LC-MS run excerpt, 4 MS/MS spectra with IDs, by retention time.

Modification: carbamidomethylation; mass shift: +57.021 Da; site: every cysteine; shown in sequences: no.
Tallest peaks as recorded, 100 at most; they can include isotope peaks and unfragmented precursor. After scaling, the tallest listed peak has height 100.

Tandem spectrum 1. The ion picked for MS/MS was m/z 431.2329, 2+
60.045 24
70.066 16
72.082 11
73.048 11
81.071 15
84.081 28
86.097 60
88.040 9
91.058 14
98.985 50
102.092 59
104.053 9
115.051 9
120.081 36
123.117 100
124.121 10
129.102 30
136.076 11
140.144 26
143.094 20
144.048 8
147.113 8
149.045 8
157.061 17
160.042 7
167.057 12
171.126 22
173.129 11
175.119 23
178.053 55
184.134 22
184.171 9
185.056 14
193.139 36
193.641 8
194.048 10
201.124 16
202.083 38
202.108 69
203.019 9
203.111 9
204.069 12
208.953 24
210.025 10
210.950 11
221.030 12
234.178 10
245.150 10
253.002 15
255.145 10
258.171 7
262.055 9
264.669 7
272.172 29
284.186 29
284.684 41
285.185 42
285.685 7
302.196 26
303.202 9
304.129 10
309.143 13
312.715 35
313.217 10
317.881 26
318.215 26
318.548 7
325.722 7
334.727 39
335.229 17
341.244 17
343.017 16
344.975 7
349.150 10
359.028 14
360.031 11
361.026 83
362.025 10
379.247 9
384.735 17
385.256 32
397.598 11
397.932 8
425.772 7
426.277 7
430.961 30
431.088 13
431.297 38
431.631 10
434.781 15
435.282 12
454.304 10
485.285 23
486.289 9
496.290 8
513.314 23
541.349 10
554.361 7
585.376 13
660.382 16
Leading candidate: SNFQLPR, 0.99
Modified residues: none; Formula: C38H60N12O11; Order not fixed by the main ion series: S1-N2
Interpreted peaks:
immonium L/I 86.097
b2 202.083
immonium F 120.081
y3 385.256
y2 272.172
a1 60.045
y4 513.314
y1 175.119
immonium P 70.066
y5 660.382
b2-NH3 185.056
b3 349.150
y2-NH3 255.145
y4-NH3 496.290

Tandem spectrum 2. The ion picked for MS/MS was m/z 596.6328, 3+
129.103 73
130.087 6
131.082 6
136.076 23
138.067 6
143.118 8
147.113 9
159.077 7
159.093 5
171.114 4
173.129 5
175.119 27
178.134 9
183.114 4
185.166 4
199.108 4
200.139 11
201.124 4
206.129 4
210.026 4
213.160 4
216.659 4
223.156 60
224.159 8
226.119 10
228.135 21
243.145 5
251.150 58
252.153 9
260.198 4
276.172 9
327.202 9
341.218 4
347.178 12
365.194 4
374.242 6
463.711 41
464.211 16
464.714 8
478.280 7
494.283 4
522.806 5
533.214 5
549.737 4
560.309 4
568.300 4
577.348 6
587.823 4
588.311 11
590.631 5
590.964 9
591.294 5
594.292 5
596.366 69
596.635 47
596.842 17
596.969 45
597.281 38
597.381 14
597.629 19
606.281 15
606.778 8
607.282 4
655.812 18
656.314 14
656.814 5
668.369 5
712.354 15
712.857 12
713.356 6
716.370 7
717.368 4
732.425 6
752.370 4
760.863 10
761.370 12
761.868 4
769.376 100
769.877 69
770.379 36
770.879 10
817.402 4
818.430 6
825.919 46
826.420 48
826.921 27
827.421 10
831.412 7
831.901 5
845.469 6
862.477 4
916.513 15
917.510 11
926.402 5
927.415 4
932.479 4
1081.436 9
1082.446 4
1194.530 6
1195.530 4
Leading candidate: HLNLVLGDCEEYR[+14.0157]R, 0.95
Modified residues: methylation on R13; Formula: C76H122N24O24S; Order not fixed by the main ion series: G7-D8, C9-R13
Interpreted peaks:
y12++ 769.376
y12++ 13C 769.877
a2 223.156
b2 251.150
y13++ 13C 826.420
prec+++ 596.635
y13++ 825.919
prec+++ 13C 596.969
y6++ 463.711
y12++ 13C2 770.379
y13++ 13C2 826.921
y1 175.119
immonium Y 136.076
internal LN 228.135
y10++ 655.812
y6++ 13C 464.211
y11++ 712.354
y9++ 606.281
y10++ 13C 656.314
y11++ 13C 712.857
y12-NH3++ 13C 761.370
internal LN-CO 200.139
y12++ 13C3 770.879
y13++ 13C3 827.421
y12-NH3++ 760.863
b2 13C 252.153
prec-NH3+++ 590.964
y8-NH3 1081.436
internal NLV 327.202
internal LG-CO 143.118
a2 13C 224.159
y6++ 13C2 464.714
y9++ 13C 606.778
b4 478.280
y9-NH3 1194.530
y11++ 13C2 713.356
b5 577.348
prec-NH3+++ 13C 591.294
prec-H2O+++ 590.631
y10++ 13C2 656.814
internal LV 213.160
internal LG 171.114
y9-NH3 13C 1195.530
b3 365.194
y12-NH3++ 13C2 761.868
internal LV-CO 185.166
y13-NH3++ 817.402
y8-NH3 13C 1082.446
y8++ 549.737
internal LNL 341.218
y9++ 13C2 607.282
b8 862.477

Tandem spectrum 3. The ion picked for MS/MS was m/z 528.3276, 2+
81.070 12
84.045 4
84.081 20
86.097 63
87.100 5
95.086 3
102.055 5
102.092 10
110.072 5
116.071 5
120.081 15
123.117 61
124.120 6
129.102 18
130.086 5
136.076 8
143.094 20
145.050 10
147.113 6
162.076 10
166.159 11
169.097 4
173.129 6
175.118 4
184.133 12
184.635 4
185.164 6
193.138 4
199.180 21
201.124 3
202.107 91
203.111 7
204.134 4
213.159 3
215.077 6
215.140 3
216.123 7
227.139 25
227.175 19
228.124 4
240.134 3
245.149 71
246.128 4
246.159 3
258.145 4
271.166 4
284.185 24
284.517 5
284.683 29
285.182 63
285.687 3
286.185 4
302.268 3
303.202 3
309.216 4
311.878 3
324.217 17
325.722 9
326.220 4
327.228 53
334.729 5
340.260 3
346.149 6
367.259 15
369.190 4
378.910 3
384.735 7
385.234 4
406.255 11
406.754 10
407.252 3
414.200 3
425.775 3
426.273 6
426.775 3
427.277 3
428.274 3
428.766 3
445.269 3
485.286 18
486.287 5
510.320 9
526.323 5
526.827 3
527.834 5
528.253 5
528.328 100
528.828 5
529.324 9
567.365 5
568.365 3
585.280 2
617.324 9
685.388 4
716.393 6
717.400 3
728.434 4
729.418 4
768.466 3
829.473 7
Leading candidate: LLLVGDAAVGK, 0.90
Modified residues: none; Formula: C48H86N12O14; Order not fixed by the main ion series: G5-A8
Interpreted peaks:
prec++ 528.328
immonium L/I 86.097
a2 199.180
immonium K-NH3 84.081
b2 227.175
y1-H2O 129.102
y7 617.324
y9 829.473
y8 716.393
y1 147.113
prec++ 13C 528.828
immonium L/I 13C 87.100
y1-NH3 130.086
y2 204.134
b3 340.260
y3 303.202
y8 13C 717.400

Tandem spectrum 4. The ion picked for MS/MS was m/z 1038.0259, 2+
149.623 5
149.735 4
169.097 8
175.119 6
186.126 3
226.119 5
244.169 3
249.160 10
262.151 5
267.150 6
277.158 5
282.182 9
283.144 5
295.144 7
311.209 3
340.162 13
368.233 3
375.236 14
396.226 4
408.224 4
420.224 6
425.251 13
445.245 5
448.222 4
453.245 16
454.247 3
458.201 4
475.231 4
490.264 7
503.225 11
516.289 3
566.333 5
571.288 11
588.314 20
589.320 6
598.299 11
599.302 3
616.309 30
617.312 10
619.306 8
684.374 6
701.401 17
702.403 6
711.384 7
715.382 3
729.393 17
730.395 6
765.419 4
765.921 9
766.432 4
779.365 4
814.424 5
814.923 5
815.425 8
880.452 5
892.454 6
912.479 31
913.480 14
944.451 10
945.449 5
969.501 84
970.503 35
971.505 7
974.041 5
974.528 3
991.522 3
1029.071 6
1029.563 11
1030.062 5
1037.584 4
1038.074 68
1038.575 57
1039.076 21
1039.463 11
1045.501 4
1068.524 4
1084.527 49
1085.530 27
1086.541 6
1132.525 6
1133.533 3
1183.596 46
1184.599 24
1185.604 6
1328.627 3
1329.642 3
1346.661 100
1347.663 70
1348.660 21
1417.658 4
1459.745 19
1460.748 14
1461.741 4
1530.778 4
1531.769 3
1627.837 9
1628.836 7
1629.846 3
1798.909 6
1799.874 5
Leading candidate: LYGGGPAIYVDGPPVEDLSR, 0.99
Modified residues: none; Formula: C94H143N23O30; Order not fixed by the main ion series: L1-Y2, P14-V15
Interpreted peaks:
y12 1346.661
y9 969.501
y12 13C 1347.663
y10 1084.527
y11 1183.596
y9 13C 970.503
y8 912.479
b7 616.309
y10 13C 1085.530
y11 13C 1184.599
y12 13C2 1348.660
a7 588.314
y13 1459.745
b8 729.393
a8 701.401
y8 13C 913.480
y13 13C 1460.748
y3 375.236
b7-H2O 598.299
b7 13C 617.312
a2 249.160
internal PAI 282.182
y15 1627.837
internal PA 169.097
y7 815.425
y5 619.306
y4 490.264
y9 13C2 971.505
b8-H2O 711.384
y15 13C 1628.836
y10 13C2 1086.541
a7 13C 589.320
y1 175.119
b8 13C 730.395
y18 1798.909
a5 420.224
y11 13C2 1185.604
a8 13C 702.403
b9 892.454
y15++ 814.424
y2 262.151
internal GPA 226.119
internal PAIY 445.245
b2 277.158
y15++ 13C 814.923
y13 13C2 1461.741
y14 1530.778
b5 448.222
y15 13C2 1629.846
y14 13C 1531.769
b7-H2O 13C 599.302
b10 991.522

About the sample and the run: Source organism: Ectocarpus siliculosus. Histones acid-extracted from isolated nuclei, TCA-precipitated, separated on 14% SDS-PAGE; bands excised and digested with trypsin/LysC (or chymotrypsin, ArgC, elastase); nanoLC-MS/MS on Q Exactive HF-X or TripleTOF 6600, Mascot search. Cleaved with trypsin. Acquired on Q Exactive HF-X with HCD.